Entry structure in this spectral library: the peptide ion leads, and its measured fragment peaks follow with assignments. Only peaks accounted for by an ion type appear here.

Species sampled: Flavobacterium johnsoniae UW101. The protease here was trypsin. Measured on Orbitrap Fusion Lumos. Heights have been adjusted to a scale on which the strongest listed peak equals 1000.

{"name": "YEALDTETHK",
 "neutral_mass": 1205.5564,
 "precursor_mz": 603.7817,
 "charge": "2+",
 "MZ": [110.0702, 129.1010, 130.0851, 136.0745, 147.1116, 157.1321, 185.1272, 239.1124, 265.1165, 266.1595, 284.1701, 293.1114, 364.1479, 385.2173, 597.2909, 615.3067, 712.3218, 730.3316, 843.4161, 896.4465, 914.4517, 1026.4767, 1043.4871],
 "RelativeIntensity": [251, 151, 76, 1000, 116, 91, 30, 67, 896, 103, 200, 793, 262, 177, 40, 185, 39, 246, 191, 50, 453, 58, 57],
 "ann": ["immonium H", "y1-H2O", "y1-NH3", "immonium Y", "y1", "internal AL-CO", "internal AL", "internal TH", "a2", "y2-H2O", "y2", "b2", "b3", "y3", "y5-H2O", "y5", "y6-H2O", "y6", "y7", "y8-H2O", "y8", "y9-NH3", "y9"]}
Certainty: 99%

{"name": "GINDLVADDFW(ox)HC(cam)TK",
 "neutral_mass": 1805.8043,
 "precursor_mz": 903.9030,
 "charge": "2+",
 "MZ": [171.1117, 285.1542, 343.1593, 383.1541, 400.1810, 408.1888, 545.2467, 729.3094, 747.3199, 894.3887, 1009.4205, 1124.4352, 1195.4758, 1294.5474, 1407.6298],
 "RelativeIntensity": [509, 310, 909, 422, 1000, 686, 982, 773, 212, 309, 342, 413, 937, 711, 227],
 "ann": ["b2", "b3", "internal IND", "b4-NH3", "b4", "y3", "y4", "y5-H2O", "y5", "y6", "y7", "y8", "y9", "y10", "y11"]}
Certainty: 90%